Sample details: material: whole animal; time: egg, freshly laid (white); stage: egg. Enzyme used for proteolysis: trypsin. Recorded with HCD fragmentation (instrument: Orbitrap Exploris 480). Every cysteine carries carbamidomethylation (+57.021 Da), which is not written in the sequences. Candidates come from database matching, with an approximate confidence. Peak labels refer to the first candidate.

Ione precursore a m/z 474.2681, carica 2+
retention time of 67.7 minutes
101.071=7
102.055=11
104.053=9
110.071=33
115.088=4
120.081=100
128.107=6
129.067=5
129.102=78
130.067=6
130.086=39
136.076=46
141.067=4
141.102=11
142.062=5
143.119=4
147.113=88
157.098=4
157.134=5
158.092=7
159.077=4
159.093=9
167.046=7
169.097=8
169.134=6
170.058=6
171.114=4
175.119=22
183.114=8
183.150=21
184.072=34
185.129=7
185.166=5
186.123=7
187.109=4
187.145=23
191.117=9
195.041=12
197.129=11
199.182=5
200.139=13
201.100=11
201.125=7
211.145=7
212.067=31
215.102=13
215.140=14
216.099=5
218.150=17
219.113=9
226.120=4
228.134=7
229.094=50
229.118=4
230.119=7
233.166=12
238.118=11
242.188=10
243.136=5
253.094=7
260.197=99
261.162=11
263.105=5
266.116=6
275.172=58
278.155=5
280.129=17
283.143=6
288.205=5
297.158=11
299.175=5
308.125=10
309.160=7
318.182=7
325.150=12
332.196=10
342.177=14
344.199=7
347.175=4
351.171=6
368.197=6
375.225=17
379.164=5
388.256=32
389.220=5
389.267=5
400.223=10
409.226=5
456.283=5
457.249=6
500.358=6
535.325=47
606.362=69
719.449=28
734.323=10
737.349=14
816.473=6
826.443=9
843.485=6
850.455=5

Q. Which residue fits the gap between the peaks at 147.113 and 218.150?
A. The spacing of 71.037 matches alanine (A), whose residue mass is 71.037.

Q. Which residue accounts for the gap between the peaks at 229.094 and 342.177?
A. Peak-to-peak difference 113.083; matches leucine or isoleucine (L/I), residue mass 113.084.

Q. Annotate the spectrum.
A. immonium F = 120.081, y1-H2O = 129.102, y1-NH3 = 130.086, y1 = 147.113, y2-H2O = 200.139, a2 = 201.100, y2-NH3 = 201.125, b2-NH3 = 212.067, y2 = 218.150, b2 = 229.094, y3 = 275.172, internal FIG = 318.182, b3-NH3 = 325.150, internal LAF = 332.196, b3 = 342.177, y4 = 388.256, internal AFIG = 389.220, y5 = 535.325, y6 = 606.362, y7 = 719.449

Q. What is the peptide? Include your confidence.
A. NNLAFIGAK [very strong, 99%]

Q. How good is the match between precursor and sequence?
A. m/z (calc) = 474.2691; error = -2.1 ppm.

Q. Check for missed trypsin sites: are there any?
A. No missed sites.

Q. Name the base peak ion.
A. The ion at m/z 120.081 is immonium F, corresponding to the immonium ion of phenylalanine.

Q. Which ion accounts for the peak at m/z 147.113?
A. The peak at m/z 147.113 is y1: the last residue (K), charge 1+.